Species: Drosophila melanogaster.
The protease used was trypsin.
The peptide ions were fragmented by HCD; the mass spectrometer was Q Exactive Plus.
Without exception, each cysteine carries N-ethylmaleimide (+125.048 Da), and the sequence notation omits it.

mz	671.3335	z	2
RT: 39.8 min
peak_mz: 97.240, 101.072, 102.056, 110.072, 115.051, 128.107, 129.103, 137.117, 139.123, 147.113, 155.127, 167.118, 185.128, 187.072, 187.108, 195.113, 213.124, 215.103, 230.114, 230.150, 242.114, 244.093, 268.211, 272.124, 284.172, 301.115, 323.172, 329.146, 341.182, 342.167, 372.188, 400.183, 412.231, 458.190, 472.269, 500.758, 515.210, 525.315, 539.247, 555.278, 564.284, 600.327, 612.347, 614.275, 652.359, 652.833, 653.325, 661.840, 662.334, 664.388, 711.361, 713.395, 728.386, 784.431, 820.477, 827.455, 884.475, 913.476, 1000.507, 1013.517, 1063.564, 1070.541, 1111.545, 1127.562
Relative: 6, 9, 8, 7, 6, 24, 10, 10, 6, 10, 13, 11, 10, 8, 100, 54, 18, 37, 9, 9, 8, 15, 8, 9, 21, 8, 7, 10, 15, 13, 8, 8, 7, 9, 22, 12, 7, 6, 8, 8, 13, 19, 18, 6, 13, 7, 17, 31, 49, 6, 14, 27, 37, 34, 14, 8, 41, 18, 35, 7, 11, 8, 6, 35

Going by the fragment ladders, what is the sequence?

Precursor record: m/z 671.3335 | charge 2+ | neutral mass 1340.652 Da.

Here is the y series, read from the C-terminus and starting from water plus a proton (19.018):
y1 155.127: +136.109 = K(+8.01)
y2 268.211: +113.084 = L/I
y4 472.269: +204.058 = a mass that would fit G + M(+15.99)
y5 600.327: +128.058 = Q
y6 728.386: +128.059 = Q
y7 827.455: +99.069 = V
y8 884.475: +57.020 = G
y9 1013.517: +129.042 = E
y10 1070.541: +57.024 = G
y11 1127.562: +57.021 = G
Beyond the last y ion, up to the whole peptide (MH+): 214.10 = a mass that would fit D + V

b-ion series, N-terminus onward, starting at 1.007 (a proton):
b2 215.103: +214.096 = a mass that would fit D + V
b3 272.124: +57.021 = G
b4 329.146: +57.022 = G
b5 458.190: +129.044 = E
b6 515.210: +57.020 = G
b7 614.275: +99.065 = V

Result: (214.096 Da)GGEGVQQ(204.058 Da)LK[Label:13C(6)15N(2)], incomplete where a mass is shown. L is written for L/I.

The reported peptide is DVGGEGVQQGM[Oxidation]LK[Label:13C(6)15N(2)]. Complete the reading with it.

DV weighs 214.095, for the gap of 214.096.
GM[Oxidation] weighs 204.057, for the gap of 204.058.
Its calculated mass is 1340.649 Da, and the precursor gives 1340.652.

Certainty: 99%
Peak identities: 187.11 a2; 884.48 y8; 728.39 y6; 215.10 b2; 1127.56 y11; 472.27 y4; 600.33 y5; 244.09 internal-GGE; 820.48 y8-CH4SO; 711.36 y6-NH3; 564.28 y11^2; 155.13 y1; 1063.56 y11-CH4SO; 137.12 y1-H2O; 329.15 b4; 272.12 b3; 458.19 b5; 101.07 imm Q; 102.06 imm E; 827.46 y7; 268.21 y2; 187.07 internal-GE; 301.12 internal-GGEG; 555.28 y11-H2O^2; 1070.54 y10; 1013.52 y9; 515.21 b6; 115.05 internal-GG; 664.39 y6-CH4SO; 614.28 b7